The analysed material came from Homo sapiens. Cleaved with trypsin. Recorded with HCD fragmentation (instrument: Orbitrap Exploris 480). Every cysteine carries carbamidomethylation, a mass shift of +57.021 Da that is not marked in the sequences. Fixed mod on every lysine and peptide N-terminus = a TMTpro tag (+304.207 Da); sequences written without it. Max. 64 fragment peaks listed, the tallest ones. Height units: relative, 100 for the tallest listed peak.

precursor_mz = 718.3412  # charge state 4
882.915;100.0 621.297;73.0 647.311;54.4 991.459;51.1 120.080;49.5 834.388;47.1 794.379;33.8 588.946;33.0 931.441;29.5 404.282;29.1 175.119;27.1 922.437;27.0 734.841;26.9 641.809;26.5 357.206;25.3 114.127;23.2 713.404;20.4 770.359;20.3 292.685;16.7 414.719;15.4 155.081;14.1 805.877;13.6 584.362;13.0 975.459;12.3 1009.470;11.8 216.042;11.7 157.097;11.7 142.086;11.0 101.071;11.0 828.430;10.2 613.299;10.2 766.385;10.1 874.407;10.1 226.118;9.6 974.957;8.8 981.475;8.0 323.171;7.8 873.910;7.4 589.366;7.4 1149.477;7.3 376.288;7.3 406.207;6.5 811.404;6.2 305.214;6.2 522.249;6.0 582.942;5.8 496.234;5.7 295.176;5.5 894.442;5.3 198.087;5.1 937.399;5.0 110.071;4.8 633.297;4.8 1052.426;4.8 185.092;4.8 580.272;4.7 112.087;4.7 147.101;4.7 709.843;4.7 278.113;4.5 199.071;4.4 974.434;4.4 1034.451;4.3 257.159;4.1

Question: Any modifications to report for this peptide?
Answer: Yes, the following: phosphorylation on Y2.

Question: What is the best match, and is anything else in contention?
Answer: VY(ph)FQSPPGAAGEGPGGADDEGPVRR (prob. 0.99)

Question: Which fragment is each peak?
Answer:
ion	m/z
Q immonium	101.071
R-NH3 immonium	112.087
F immonium	120.080
int PG	155.081
int SP-CO	157.097
y1	175.119
int SP	185.092
Y(ph) immonium	216.042
int PGA	226.118
y5 2+	292.685
tag ion	305.214
int PPGA	323.171
y6 2+	357.206
a1	376.288
b1	404.282
y7-NH3 2+	406.207
y7 2+	414.719
y5	584.362
y19 3+	588.946
y12 2+	613.299
y20 3+	621.297
y13-NH3 2+	633.297
y13 2+	641.809
b2	647.311
y6	713.404
y15 2+	734.841
a3	766.385
y16 2+	770.359
b3	794.379
y17 2+	805.877
y7-NH3	811.404
y7	828.430
y18 2+	834.388
y19-H2O 2+	873.910
y19-NH3 2+	874.407
y19 2+	882.915
a4	894.442
b4	922.437
y20 2+	931.441
y21 2+	974.957
y21 2+ iso1	975.459
a5	981.475
b5-H2O	991.459
b5	1009.470

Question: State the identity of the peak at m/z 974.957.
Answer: m/z: 974.957 | Ion: y21 2+ | Description: the last 21 residues (SPPGAAGEGPGGADDEGPVRR), charge 2+